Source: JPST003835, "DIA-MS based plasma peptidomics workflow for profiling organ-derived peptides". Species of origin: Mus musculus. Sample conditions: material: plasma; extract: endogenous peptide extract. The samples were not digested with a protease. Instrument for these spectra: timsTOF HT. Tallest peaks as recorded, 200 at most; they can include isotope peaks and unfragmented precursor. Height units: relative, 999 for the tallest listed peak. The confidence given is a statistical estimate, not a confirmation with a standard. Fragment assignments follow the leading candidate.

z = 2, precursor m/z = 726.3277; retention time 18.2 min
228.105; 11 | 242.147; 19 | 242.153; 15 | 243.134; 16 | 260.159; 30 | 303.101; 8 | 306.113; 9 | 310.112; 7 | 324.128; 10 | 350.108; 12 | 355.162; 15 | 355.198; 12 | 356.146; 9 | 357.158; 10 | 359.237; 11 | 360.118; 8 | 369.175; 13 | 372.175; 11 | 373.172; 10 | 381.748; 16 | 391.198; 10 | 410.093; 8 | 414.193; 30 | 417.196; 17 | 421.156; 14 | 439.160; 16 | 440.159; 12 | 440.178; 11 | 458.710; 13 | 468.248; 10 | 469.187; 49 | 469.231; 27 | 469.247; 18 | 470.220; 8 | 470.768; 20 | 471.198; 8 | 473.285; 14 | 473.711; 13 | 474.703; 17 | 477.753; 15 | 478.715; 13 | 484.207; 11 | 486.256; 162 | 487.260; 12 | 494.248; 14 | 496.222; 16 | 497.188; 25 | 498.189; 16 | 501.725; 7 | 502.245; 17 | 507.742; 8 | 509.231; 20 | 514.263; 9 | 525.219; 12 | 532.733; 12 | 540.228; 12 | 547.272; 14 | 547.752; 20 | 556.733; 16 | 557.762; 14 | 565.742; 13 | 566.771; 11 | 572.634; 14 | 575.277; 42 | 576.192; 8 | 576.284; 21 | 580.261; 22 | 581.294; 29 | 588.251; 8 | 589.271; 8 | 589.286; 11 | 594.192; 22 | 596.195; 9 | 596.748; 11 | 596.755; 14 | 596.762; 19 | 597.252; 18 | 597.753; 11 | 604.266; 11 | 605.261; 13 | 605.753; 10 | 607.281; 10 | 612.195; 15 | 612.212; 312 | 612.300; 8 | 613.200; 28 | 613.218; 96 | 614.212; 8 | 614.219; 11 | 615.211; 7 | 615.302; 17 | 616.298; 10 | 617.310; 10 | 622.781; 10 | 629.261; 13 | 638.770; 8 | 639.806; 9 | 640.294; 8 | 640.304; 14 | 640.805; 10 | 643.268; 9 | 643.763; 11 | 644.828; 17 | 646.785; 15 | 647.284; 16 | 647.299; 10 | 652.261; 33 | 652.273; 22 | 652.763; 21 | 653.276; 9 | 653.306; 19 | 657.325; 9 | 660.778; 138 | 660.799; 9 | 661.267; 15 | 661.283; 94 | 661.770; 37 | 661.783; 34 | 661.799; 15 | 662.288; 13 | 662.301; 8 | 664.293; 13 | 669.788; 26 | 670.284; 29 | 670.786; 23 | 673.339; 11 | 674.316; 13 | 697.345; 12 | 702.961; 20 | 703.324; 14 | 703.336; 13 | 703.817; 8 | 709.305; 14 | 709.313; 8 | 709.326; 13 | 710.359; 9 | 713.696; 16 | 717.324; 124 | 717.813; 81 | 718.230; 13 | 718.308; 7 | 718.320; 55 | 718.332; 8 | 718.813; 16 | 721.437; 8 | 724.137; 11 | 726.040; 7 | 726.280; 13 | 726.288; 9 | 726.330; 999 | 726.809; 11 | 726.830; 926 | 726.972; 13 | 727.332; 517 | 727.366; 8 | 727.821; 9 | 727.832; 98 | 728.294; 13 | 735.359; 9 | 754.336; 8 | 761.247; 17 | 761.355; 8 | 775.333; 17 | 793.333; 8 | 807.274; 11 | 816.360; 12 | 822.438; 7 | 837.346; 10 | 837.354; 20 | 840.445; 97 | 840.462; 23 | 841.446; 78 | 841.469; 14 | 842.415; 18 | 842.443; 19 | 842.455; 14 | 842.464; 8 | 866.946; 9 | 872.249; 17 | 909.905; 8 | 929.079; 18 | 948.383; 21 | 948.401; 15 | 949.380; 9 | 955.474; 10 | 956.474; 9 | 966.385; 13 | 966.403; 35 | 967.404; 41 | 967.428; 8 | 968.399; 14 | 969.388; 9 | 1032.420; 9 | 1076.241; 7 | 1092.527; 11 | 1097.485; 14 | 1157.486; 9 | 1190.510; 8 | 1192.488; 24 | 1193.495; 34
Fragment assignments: 260.159 (y2 +QL) | 486.256 (y4 +PE) | 615.302 (y5 +E) | 840.445 (y7 +PK) | 955.474 (y8 +D) | 1092.527 (y9 +H) | 575.277 (y10²⁺ +G) | 639.806 (y11²⁺ +E) | 303.101 (b2 +(ac)-ME) | 360.118 (b3 +G) | 497.188 (b4 +H) | 612.212 (b5 +D) | 837.354 (b7 +PK) | 966.403 (b8 +E) | 1192.488 (b10 +PE) | 596.748 (b10²⁺) | 660.778 (b11²⁺ +Q) | 242.147 (y2-H2O) | 243.134 (y2-NH3) | 372.175 (y3-NH3) | 468.248 (y4-H2O) | 469.231 (y4-NH3) | 822.438 (y7-H2O) | 566.771 (y10-NH3²⁺) | 594.192 (b5-H2O) | 948.383 (b8-H2O) | 474.703 (b8-H2O²⁺) | 652.261 (b11-NH3²⁺) | 469.187 (a4) | 717.324 (parent-H2O²⁺) | 717.813 (parent-NH3²⁺) | 726.330 (parent²⁺) | 310.112 (internal-GHD) | 324.128 (internal-EGH) | 355.162 (internal-PEQ) | 355.198 (internal-PKE) | 356.146 (internal-EPE) | 439.160 (internal-EGHD) | 484.207 (internal-EPEQ) | 581.294 (internal-PKEPE) | 487.260 (y4 iso1) | 498.189 (b4 iso1) | 613.218 (b5 iso1) | 614.219 (b5 iso2) | 640.304 (y11²⁺ iso1) | 640.805 (y11²⁺ iso2) | 652.763 (b11-NH3²⁺ iso1) | 661.283 (b11²⁺ iso1) | 661.783 (b11²⁺ iso2) | 662.288 (b11²⁺ iso3) | 718.308 (parent-NH3²⁺ iso1) | 718.320 (parent-NH3²⁺ iso1) | 726.830 (parent²⁺ iso1) | 727.332 (parent²⁺ iso2) | 727.832 (parent²⁺ iso3) | 841.446 (y7 iso1) | 842.443 (y7 iso2) | 949.380 (b8-H2O iso1) | 956.474 (y8 iso1) | 967.404 (b8 iso1) | 1193.495 (b10 iso1)
Peptide call: (ac)-MEGHDPKEPEQL
Probability: 0.99
Theoretical neutral mass: 1450.6398 Da; Precursor error: +0.7 ppm; Observed mass: 1450.641 Da; Order taken from the database: P6-K7, P9-E10